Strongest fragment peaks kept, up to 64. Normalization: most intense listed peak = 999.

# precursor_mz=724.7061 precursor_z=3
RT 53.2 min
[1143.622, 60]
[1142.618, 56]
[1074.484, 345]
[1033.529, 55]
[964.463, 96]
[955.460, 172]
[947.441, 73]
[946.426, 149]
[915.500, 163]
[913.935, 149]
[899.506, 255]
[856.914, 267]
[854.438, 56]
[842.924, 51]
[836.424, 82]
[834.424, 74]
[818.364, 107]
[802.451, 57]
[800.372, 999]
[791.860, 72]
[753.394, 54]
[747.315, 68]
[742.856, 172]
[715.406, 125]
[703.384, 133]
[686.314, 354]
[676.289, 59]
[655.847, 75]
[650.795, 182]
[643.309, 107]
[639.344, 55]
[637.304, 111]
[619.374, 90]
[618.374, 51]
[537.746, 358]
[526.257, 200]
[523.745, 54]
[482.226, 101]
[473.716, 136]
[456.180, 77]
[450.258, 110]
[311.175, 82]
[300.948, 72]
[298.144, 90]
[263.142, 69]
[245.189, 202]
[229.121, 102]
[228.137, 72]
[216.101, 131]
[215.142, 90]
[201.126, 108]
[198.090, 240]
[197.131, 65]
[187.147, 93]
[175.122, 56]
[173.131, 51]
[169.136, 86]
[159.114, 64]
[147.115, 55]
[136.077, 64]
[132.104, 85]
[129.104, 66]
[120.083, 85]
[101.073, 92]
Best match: AGSEHGHAAQQPEALDINTLI
Confidence: 0.99
Close rivals: none
Modified residues: none
Molecular formula: C92H146N28O33
Monoisotopic mass: 2171.0607 Da
Mass error: +16.4 ppm
Share of listed intensity explained: 64%
Backbone bonds with an ion: 13 of 20
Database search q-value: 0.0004
Measured neutral mass: 2171.096 Da
Residues whose order the peaks leave open: A1-S3, E4-H7, P12-E13
Annotated peaks:
[1143.622, 60] <?>
[1142.618, 56] <?>
[1074.484, 345] <b11>
[1033.529, 55] <?>
[964.463, 96] <b19^2+>
[955.460, 172] <b19-H2O^2+>
[947.441, 73] <?>
[946.426, 149] <b10>
[915.500, 163] <?>
[913.935, 149] <b18^2+>
[899.506, 255] <?>
[856.914, 267] <b17^2+>
[854.438, 56] <?>
[842.924, 51] <?>
[836.424, 82] <?>
[834.424, 74] <?>
[818.364, 107] <b9>
[802.451, 57] <?>
[800.372, 999] <b16^2+>
[791.860, 72] <b16-NH3^2+>
[753.394, 54] <?>
[747.315, 68] <?>
[742.856, 172] <b15^2+>
[715.406, 125] <?>
[703.384, 133] <?>
[686.314, 354] <b14^2+>
[676.289, 59] <b7>
[655.847, 75] <?>
[650.795, 182] <b13^2+>
[643.309, 107] <?>
[639.344, 55] <internal PEALDI>
[637.304, 111] <?>
[619.374, 90] <?>
[618.374, 51] <?>
[537.746, 358] <b11^2+>
[526.257, 200] <internal PEALD>
[523.745, 54] <?>
[482.226, 101] <?>
[473.716, 136] <b10^2+>
[456.180, 77] <?>
[450.258, 110] <?>
[311.175, 82] <?>
[300.948, 72] <?>
[298.144, 90] <internal PEA>
[263.142, 69] <?>
[245.189, 202] <y2>
[229.121, 102] <internal LD>
[228.137, 72] <internal IN>
[216.101, 131] <b3>
[215.142, 90] <internal TL>
[201.126, 108] <internal LD-CO>
[198.090, 240] <b3-H2O>
[197.131, 65] <internal TL-H2O>
[187.147, 93] <internal TL-CO>
[175.122, 56] <?>
[173.131, 51] <?>
[169.136, 86] <?>
[159.114, 64] <?>
[147.115, 55] <?>
[136.077, 64] <?>
[132.104, 85] <y1>
[129.104, 66] <?>
[120.083, 85] <?>
[101.073, 92] <a2>

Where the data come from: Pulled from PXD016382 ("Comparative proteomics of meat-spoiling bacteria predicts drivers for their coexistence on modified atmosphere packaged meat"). Sample details: material: bacterial cells; medium: meat simulation medium; time: exponential growth phase. The digest was prepared with trypsin. Acquisition details: instrument Q Exactive HF-X, fragmentation HCD.